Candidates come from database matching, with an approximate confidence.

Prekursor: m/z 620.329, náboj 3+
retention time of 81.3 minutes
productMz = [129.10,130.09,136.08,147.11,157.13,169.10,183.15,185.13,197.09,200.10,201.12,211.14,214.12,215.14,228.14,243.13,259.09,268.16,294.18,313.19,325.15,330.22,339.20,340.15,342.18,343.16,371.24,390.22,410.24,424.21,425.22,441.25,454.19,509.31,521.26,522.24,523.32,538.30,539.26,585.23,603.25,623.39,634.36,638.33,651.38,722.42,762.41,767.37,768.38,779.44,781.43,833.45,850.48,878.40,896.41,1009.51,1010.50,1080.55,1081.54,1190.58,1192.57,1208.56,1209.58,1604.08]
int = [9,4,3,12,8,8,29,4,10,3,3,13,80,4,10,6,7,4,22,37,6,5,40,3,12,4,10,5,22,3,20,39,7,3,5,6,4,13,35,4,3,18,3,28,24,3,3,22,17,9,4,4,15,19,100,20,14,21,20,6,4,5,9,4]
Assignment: VNVQPIQAIEEVNMFK (prob. 99%)
Modifications: none; Molecular formula: C83H135N21O25S; Calculated monoisotopic mass: 1857.9659 Da; Bonds covered: 14 of 15; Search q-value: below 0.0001; Species: Sordaria macrospora; Precursor neutral mass: 1857.965 Da; Residues the ladder does not order: V1-N2
Fragment annotation: y(1)-18 = 129.10, y(1)-17 = 130.09, y(1) = 147.11, AI-28 internal = 157.13, PI-28 internal = 183.15, AI internal = 185.13, b(2)-17 = 197.09, QA internal = 200.10, PI internal = 211.14, b(2) = 214.12, IE-28 internal = 215.14, VQ internal = 228.14, IE internal = 243.13, EE internal = 259.09, y(2) = 294.18, b(3) = 313.19, EVN-18 internal = 325.15, QPI internal = 339.20, NVQ internal = 342.18, EVN internal = 343.16, PIQA internal = 410.24, b(4)-17 = 424.21, y(3) = 425.22, b(4) = 441.25, b(5)-17 = 521.26, y(4)-17 = 522.24, PIQAI internal = 523.32, b(5) = 538.30, y(4) = 539.26, a(6) = 623.39, b(6)-17 = 634.36, y(5) = 638.33, b(6) = 651.38, b(7)-17 = 762.41, y(6) = 767.37, b(7) = 779.44, b(8)-17 = 833.45, b(8) = 850.48, y(7)-18 = 878.40, y(7) = 896.41, y(8) = 1009.51, y(10)-18 = 1190.58

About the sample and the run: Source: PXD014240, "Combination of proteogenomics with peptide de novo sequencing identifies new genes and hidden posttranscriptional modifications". The sample was prepared from Sordaria macrospora. The protein sample was treated with trypsin for digestion.